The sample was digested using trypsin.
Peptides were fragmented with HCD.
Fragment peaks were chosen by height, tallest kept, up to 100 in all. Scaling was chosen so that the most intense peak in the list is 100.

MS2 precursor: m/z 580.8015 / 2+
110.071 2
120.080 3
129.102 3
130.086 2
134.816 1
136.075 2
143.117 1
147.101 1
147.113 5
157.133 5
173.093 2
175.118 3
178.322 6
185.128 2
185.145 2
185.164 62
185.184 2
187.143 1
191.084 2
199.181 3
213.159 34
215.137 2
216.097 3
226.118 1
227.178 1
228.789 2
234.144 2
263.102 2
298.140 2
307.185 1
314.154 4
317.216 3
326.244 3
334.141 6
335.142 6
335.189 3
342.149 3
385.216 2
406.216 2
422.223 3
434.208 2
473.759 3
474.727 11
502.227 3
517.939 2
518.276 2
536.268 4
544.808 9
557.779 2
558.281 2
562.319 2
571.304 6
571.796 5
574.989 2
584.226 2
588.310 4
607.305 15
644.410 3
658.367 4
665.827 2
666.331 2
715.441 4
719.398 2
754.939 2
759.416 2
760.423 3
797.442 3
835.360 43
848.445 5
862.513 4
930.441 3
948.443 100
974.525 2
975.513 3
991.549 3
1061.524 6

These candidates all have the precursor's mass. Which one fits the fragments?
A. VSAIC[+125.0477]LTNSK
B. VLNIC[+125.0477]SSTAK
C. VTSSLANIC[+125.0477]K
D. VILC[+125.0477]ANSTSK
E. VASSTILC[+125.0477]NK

D

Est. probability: 0.99
Fragment annotation: 129.10 = y1-H2O, 130.09 = y1-NH3, 147.11 = y1, 185.16 = a2, 213.16 = b2, 234.14 = y2, 314.15 = internal-LC[+125.0477]-CO, 326.24 = b3, 335.19 = y3, 342.15 = internal-LC[+125.0477], 422.22 = y4, 474.73 = y8++, 536.27 = y5, 571.80 = prec-H2O++, 607.31 = y6, 835.36 = y7, 930.44 = y8-H2O, 948.44 = y8, 1061.52 = y9
Probable co-eluting peptide: APEFAEVIRK (2+), giving 298.14 = b3, 644.41 = y5, 715.44 = y6, 862.51 = y7, 991.55 = y8